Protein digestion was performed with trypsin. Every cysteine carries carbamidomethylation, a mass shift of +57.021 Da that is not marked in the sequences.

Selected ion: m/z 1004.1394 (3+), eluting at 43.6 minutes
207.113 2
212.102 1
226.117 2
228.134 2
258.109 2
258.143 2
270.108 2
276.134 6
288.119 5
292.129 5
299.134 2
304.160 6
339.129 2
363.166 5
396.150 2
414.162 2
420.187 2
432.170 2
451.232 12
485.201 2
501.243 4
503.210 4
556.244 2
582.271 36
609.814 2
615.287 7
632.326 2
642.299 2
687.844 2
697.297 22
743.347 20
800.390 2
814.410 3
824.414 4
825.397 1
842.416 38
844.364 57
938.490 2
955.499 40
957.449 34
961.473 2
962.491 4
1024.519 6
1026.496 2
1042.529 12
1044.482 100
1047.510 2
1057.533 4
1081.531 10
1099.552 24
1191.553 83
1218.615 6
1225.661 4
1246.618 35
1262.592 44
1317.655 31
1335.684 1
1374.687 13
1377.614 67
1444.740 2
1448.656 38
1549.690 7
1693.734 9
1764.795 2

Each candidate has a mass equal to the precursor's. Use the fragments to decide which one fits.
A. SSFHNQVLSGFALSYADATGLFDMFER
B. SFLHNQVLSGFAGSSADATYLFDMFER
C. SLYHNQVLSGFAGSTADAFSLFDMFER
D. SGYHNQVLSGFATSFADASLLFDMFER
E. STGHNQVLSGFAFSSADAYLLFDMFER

Answer: C
Matched b and y fragment ions: 7 for A, 7 for B, 26 for C, 7 for D and 7 for E.

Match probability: 99%
Peak labels: {"y3^2": 226.117, "internal QV": 228.134, "internal ADA": 258.109, "internal LSG": 258.143, "internal TAD-H2O": 270.108, "internal GFA": 276.134, "internal TAD": 288.119, "internal SGF": 292.129, "y2": 304.160, "b6-H2O^2": 363.166, "y3": 451.232, "b4": 501.243, "y4": 582.271, "b5": 615.287, "b13^2": 687.844, "y5": 697.297, "b6": 743.347, "b7-H2O": 824.414, "b7-NH3": 825.397, "b7": 842.416, "y6": 844.364, "b8": 955.499, "y7": 957.449, "b9-H2O": 1024.519, "b9": 1042.529, "y8": 1044.482, "b10-H2O": 1081.531, "b10": 1099.552, "y9": 1191.553, "b11": 1246.618, "y10": 1262.592, "b12": 1317.655, "b13": 1374.687, "y11": 1377.614, "y12": 1448.656, "y13": 1549.690, "y15": 1693.734, "y16": 1764.795}